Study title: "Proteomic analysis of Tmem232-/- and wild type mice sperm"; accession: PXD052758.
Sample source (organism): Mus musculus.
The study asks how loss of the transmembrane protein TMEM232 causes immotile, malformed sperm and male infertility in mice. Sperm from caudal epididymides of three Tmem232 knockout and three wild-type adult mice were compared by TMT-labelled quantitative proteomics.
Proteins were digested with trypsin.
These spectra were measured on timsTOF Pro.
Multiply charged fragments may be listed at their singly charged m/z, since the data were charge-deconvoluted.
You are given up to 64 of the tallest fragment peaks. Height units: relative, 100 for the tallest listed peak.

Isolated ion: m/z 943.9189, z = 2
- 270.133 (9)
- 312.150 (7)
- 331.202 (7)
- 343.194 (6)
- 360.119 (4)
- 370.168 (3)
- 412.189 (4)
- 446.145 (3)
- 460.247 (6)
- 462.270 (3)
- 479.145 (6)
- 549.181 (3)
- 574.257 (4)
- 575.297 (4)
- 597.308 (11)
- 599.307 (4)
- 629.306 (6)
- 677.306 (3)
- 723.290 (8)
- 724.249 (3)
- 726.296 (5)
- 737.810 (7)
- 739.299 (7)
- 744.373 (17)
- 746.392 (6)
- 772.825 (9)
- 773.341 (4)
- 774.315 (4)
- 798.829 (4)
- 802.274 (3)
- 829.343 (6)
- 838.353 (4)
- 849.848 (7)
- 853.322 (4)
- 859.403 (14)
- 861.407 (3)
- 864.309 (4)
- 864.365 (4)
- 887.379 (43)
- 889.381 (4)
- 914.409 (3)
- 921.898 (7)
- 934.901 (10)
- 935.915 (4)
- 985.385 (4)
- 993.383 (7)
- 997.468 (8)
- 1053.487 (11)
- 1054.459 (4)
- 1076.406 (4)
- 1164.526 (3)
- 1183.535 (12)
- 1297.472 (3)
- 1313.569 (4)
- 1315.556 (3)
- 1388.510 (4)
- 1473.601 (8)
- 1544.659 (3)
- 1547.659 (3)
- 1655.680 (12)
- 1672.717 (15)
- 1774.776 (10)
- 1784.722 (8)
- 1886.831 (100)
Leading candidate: ITQAC(+57.02)MEGHDFHEGVR
Confidence: 99%
Other possibilities: none in contention
Mods: carbamidomethylation on C5
Molecular formula: C78H119N25O26S2
Precursor mass error: +1.7 ppm
Explained intensity: 54%
Backbone bonds with an ion: 10 of 15
Source protein: 3-hydroxyisobutyryl-CoA hydrolase, mitochondrial (Hibch, Q8QZS1)
Position in protein: 331-346
Observed mass: 1885.823 Da
Fragment ions:
  343.194 b3
  460.247 y4
  574.257 b5
  597.308 y5
  744.373 y6
  772.825 y13(2+)
  798.829 b14-NH3(2+)
  859.403 y7
  887.379 y15(2+)
  934.901 p-H2O(2+)
  1053.487 y9
  1164.526 y10-H2O
  1313.569 y11
  1473.601 y12
  1544.659 y13
  1655.680 y14-NH3
  1672.717 y14
  1886.831 p